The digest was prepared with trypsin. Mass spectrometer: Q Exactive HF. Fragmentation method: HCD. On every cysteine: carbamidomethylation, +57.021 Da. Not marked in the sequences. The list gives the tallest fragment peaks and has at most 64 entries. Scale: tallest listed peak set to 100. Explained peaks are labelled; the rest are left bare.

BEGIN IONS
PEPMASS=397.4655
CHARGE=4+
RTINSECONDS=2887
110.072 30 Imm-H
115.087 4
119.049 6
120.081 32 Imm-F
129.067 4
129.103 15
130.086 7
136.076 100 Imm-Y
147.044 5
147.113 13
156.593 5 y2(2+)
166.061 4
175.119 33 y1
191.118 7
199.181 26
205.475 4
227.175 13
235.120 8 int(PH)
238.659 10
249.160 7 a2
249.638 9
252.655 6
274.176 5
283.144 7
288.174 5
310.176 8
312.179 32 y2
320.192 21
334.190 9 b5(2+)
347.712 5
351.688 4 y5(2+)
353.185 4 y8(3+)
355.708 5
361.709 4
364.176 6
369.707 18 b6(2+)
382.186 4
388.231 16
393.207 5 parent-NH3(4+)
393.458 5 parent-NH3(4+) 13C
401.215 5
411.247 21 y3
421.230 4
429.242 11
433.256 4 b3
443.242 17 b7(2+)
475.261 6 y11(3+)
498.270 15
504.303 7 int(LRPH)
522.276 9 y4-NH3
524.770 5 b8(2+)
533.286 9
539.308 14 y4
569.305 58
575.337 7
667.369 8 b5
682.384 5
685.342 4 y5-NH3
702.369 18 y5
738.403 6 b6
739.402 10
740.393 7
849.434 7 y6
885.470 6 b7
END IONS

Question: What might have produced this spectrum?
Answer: YLRPHAFYQVHR, 0.99

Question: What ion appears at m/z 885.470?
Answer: m/z 885.470 represents b7, namely the first 7 residues (YLRPHAF), charge 1+.